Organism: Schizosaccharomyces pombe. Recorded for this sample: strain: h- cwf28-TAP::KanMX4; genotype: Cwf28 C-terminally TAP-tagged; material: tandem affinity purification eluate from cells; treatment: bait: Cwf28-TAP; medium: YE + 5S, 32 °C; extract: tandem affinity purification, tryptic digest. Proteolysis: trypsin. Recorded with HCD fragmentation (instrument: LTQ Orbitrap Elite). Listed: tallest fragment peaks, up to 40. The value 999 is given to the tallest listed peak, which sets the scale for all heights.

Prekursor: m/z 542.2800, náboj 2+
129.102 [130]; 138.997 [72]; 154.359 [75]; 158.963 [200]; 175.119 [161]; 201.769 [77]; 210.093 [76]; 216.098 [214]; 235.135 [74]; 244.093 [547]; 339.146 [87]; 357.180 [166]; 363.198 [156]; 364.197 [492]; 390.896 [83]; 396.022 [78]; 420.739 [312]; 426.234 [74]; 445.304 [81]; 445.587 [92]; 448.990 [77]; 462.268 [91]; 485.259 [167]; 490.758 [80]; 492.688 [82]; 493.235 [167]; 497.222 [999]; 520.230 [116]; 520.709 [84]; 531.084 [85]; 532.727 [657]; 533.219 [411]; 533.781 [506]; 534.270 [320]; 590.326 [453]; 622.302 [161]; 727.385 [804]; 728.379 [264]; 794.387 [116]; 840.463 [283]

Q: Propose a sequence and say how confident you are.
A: NEIHQVTSR (confident, 99%)

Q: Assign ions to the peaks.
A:
mz,ion
175.119,y1 +R
363.198,y3 +TS
462.268,y4 +V
590.326,y5 +Q
727.385,y6 +H
364.197,y6(2+)
840.463,y7 +I
420.739,y7(2+)
485.259,y8(2+) +E
244.093,b2 +NE
357.180,b3 +I
622.302,b5 +HQ
216.098,a2

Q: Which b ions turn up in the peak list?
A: b2, b3 and b5.

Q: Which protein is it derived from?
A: Meiotically up-regulated protein C8C9.04 (SPAC8C9.04, O14273), residues 13 to 21.

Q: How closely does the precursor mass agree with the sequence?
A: -1.3 ppm, based on a calculated m/z of 542.2807.

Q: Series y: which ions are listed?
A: y1, y3, y4, y5, y6, y7 and y8.